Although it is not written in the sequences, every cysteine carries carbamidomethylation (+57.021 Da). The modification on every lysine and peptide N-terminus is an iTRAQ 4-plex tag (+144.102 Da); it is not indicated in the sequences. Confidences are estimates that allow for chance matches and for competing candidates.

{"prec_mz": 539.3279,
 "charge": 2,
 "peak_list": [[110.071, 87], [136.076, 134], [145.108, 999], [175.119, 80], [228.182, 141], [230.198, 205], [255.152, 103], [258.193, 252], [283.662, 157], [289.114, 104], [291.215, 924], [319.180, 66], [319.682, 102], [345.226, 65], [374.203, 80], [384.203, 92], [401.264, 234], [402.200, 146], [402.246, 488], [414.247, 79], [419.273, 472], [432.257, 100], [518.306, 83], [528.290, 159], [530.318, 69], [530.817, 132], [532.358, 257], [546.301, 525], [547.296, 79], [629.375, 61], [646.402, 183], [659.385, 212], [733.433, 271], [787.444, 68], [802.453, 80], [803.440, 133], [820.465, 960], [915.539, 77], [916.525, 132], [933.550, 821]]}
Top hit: ISSNIQK, very high, 99%
Modifications: only the fixed ones
Theoretical neutral mass: 1076.6433 Da
Precursor mass error: -1.9 ppm
Bonds covered: 6 of 6
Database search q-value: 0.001
Annotated peaks:
| m/z | ion |
|---|---|
| 145.108 | intact tag |
| 230.198 | a1 |
| 258.193 | b1 |
| 289.114 | internal-SSN |
| 291.215 | y1 |
| 345.226 | b2 |
| 401.264 | y2-H2O |
| 402.200 | internal-SSNI |
| 402.246 | y2-NH3 |
| 414.247 | b3-H2O |
| 419.273 | y2 |
| 432.257 | b3 |
| 518.306 | a4 |
| 528.290 | b4-H2O |
| 530.817 | precursor-NH3^2 |
| 532.358 | y3 |
| 546.301 | b4 |
| 629.375 | y4-NH3 |
| 646.402 | y4 |
| 659.385 | b5 |
| 733.433 | y5 |
| 787.444 | b6 |
| 802.453 | y6-H2O |
| 803.440 | y6-NH3 |
| 820.465 | y6 |

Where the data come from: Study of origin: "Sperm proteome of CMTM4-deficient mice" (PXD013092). This sample is of Mus musculus origin. Recorded for this sample: material: sperm; itraq mix: Cmtm4 knockout and wild type. The sample was digested using trypsin. Acquisition instrument: Q Exactive.